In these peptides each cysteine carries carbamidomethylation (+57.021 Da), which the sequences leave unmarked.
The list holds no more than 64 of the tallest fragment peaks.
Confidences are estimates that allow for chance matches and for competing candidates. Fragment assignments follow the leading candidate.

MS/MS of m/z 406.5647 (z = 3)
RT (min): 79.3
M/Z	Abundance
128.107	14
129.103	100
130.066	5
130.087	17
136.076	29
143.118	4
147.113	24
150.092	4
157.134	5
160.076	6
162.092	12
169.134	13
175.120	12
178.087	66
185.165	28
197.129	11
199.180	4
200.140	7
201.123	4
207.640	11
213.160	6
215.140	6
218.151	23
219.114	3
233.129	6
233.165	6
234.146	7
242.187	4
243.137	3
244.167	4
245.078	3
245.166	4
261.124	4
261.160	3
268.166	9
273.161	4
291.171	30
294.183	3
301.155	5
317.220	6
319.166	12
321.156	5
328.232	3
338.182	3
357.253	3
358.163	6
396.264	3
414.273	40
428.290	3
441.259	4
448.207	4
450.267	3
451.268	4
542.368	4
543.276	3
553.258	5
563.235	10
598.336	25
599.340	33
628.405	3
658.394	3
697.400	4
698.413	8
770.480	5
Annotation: 147.11 = y1 +K; 218.15 = y2 +A; 317.22 = y3 +V; 414.27 = y4 +P; 207.64 = y4²⁺; 542.37 = y5 +K; 328.23 = y6²⁺ +L; 770.48 = y7 +D; 450.27 = y8²⁺ +E; 319.17 = b2 +[+42.0106]-YL; 448.21 = b3 +E; 563.24 = b4 +D; 129.10 = y1-H2O; 130.09 = y1-NH3; 200.14 = y2-H2O; 201.12 = y2-NH3; 396.26 = y4-H2O; 441.26 = y8-H2O²⁺; 301.16 = b2-H2O; 178.09 = a1; 291.17 = a2; 169.13 = internal-PV-CO; 197.13 = internal-PV; 242.19 = internal-LK; 245.08 = internal-ED; 268.17 = internal-PVA; 358.16 = internal-LED; 136.08 = immonium Y
Interpretation: [+42.0106]-YLEDLKPVAK (confidence 90%)
Modified residues: acetylation on the N-terminus | Calculated monoisotopic mass: 1216.6703 Da | Bond coverage: 8 of 9 | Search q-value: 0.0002 | Source protein: Protein disulfide-isomerase (PDI, Q9GPH2) | Taxon: Bombyx mori | Neutral mass: 1216.672 Da | Order taken from the database: Y1-L2

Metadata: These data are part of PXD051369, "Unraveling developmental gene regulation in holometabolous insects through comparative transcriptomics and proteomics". Sample source (organism): Bombyx mori. Sample details: material: whole animal; time: pupa, day 3 post-pupation; stage: pupa. The peptides come from proteins digested with trypsin. MS/MS on Orbitrap Exploris 480, fragmentation by HCD.